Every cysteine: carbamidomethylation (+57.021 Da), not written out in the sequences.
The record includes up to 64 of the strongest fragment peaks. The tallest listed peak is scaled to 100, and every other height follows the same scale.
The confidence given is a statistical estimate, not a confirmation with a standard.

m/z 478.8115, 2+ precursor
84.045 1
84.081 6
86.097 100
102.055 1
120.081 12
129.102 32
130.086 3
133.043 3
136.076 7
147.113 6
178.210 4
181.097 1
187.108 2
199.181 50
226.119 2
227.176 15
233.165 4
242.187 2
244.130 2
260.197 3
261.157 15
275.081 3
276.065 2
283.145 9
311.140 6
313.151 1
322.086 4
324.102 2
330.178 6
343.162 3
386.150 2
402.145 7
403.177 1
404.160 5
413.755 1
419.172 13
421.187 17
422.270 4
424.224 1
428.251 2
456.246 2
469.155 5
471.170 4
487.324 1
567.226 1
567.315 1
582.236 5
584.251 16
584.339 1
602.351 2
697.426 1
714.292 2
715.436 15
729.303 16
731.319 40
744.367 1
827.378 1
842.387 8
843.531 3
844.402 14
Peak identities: 84.08 imm. K-NH3, 86.10 imm. L/I, 129.10 y(1)-H2O, 130.09 y(1)-NH3, 147.11 y(1), 242.19 b(2), 244.13 y(2)-NH3, 261.16 y(2), 456.25 N(+0.98)ILN internal, 487.32 y(4), 602.35 y(5), 715.44 y(6)
Assignment: KILN(+0.98)ILNK
Confidence: 95%
Modified residues: deamidation on N4
Chemical formula: C44H81N11O12
Theoretical neutral mass: 955.6066 Da
Explained intensity: 37%
Order not fixed by the main ion series: K1-I2

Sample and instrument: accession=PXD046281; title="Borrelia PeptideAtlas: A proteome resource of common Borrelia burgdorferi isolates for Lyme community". The sample material stems from Borreliella burgdorferi. Recorded for this sample: run type: fraction series; strain: B31-5A4; extract: total proteome, high pH reversed-phase fractionation; fraction: fraction 13.